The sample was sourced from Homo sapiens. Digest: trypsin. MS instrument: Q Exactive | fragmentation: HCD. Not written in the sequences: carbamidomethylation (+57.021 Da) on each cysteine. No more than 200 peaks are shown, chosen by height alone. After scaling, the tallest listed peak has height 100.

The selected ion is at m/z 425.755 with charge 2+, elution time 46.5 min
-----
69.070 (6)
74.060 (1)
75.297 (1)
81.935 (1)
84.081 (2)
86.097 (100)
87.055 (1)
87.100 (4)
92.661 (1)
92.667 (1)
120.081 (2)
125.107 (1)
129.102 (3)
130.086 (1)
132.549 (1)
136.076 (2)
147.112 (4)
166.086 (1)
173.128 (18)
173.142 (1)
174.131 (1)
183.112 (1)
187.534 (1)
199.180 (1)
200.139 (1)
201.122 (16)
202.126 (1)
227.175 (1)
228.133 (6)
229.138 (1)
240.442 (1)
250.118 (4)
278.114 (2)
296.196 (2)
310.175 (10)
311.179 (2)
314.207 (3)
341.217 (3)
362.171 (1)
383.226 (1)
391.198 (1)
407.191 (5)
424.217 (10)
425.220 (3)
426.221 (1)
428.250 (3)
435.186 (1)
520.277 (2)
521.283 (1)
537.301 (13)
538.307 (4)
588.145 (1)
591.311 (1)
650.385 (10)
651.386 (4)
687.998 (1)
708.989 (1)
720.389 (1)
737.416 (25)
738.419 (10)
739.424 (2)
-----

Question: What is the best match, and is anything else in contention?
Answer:
- ISILNYK - 0.99

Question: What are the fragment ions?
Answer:
- 86.097: immonium L/I
- 737.416: y6
- 173.128: a2
- 201.122: b2
- 537.301: y4
- 310.175: y2
- 738.419: y6 M+1
- 650.385: y5
- 228.133: int. LN
- 407.191: y3-NH3
- 147.112: y1
- 87.100: immonium L/I M+1
- 538.307: y4 M+1
- 250.118: int. NY-CO
- 651.386: y5 M+1
- 341.217: int. ILN
- 129.102: y1-H2O
- 428.250: int. SILN
- 314.207: b3
- 296.196: b3-H2O
- 84.081: immonium K-NH3
- 520.277: y4-NH3
- 278.114: int. NY
- 311.179: y2 M+1
- 739.424: y6 M+2
- 136.076: immonium Y
- 174.131: a2 M+1
- 720.389: y6-NH3
- 227.175: int. IL
- 202.126: b2 M+1
- 199.180: int. IL-CO
- 183.112: b2-H2O
- 130.086: y1-NH3
- 200.139: int. LN-CO
- 391.198: int. LNY
- 229.138: int. LN M+1
- 521.283: y4-NH3 M+1
- 87.055: immonium N